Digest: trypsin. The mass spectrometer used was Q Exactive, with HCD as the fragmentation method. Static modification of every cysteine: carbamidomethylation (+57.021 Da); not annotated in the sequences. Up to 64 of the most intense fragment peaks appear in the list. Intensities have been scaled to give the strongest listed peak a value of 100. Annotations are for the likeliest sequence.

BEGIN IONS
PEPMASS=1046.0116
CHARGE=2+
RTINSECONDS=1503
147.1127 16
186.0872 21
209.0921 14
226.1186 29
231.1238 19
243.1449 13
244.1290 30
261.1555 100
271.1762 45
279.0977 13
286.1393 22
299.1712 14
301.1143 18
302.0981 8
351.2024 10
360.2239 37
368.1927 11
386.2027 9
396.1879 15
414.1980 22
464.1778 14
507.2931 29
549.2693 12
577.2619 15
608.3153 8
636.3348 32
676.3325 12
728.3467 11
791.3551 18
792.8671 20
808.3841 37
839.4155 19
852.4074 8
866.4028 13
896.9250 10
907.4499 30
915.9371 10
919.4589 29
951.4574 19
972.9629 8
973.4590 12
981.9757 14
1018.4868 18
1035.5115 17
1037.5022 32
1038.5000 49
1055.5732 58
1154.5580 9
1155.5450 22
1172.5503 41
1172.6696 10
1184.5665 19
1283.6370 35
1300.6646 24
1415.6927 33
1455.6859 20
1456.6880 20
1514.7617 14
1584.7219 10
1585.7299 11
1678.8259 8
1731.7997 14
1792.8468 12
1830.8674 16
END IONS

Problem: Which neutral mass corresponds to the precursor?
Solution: Taking the proton mass 1.00728 off the m/z and then multiplying by 2 gives 2090.009 Da.

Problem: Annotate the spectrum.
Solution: 147.1127: y(1) | 186.0872: b(3) | 243.1449: y(2)-18 | 244.1290: y(2)-17 | 261.1555: y(2) | 271.1762: a(4) | 279.0977: int(DY) | 286.1393: int(GID) | 299.1712: b(4) | 302.0981: int(GDE) | 360.2239: y(3) | 386.2027: a(5) | 396.1879: b(5)-18 | 414.1980: b(5) | 507.2931: y(4) | 549.2693: a(6) | 577.2619: b(6) | 636.3348: y(5) | 676.3325: b(7) | 728.3467: b(14)^2+ | 791.3551: b(8) | 792.8671: b(15)^2+ | 808.3841: y(7) | 839.4155: y(14)^2+ | 866.4028: b(16)^2+ | 896.9250: y(15)^2+ | 907.4499: y(8) | 915.9371: b(17)^2+ | 919.4589: b(9) | 972.9629: b(18)^2+ | 973.4590: y(17)-17^2+ | 981.9757: y(17)^2+ | 1018.4868: y(9)-17 | 1035.5115: y(9) | 1037.5022: prec-17^2+ | 1038.5000: b(10)-18 | 1154.5580: y(10)-18 | 1155.5450: y(10)-17 | 1184.5665: b(11) | 1283.6370: b(12) | 1300.6646: y(11) | 1415.6927: y(12) | 1455.6859: b(14) | 1456.6880: b(14) isotope | 1514.7617: y(13) | 1584.7219: b(15) | 1585.7299: b(15) isotope | 1731.7997: b(16) | 1792.8468: y(15) | 1830.8674: b(17)

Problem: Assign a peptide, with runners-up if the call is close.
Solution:
- GAGIDYVDKHQVGDEFVNK - 0.99

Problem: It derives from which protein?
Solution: AAA domain-containing protein (Cthe_3191, A3DKA7, Acetivibrio thermocellus), residues 86 to 104.

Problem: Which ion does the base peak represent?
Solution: m/z 261.1555 is y(2): the last 2 residues (NK), charge 1+.

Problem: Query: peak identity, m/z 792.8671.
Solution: Assignment for m/z 792.8671: b(15)^2+, i.e. the first 15 residues (GAGIDYVDKHQVGDE), charge 2+.

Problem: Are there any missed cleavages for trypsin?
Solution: After K9; 1 in total.